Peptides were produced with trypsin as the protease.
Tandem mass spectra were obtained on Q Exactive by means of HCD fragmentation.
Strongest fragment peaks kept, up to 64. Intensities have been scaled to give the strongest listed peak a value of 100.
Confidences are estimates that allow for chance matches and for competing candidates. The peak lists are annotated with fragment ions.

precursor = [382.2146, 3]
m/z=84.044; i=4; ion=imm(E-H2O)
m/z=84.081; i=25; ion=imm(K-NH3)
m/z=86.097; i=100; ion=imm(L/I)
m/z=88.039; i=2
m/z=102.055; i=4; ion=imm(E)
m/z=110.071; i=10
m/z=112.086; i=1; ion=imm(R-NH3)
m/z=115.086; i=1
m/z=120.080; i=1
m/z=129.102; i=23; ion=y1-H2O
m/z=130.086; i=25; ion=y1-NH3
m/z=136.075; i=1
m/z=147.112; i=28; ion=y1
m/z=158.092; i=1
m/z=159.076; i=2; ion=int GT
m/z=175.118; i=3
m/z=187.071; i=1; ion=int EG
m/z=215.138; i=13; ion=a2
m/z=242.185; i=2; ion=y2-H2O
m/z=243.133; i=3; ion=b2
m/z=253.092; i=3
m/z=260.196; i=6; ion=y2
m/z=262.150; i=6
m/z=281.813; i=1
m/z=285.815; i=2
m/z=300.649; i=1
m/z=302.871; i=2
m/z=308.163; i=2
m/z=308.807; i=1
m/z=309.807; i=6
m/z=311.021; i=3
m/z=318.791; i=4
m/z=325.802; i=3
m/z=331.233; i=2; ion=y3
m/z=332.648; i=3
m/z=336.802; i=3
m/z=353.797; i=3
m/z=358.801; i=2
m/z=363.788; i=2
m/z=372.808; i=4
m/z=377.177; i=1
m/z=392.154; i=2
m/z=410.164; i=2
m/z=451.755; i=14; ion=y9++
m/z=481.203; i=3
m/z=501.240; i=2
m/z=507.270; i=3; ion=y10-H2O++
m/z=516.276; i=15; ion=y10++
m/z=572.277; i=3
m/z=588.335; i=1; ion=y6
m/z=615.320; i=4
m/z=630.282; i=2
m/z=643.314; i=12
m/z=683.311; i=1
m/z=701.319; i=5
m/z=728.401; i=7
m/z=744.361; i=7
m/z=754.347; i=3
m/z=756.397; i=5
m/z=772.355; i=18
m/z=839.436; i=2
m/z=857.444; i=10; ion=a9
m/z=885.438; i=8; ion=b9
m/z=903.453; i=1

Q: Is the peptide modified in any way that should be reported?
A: No modifications to list.

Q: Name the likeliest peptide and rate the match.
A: IEGTRGEAALK, very strong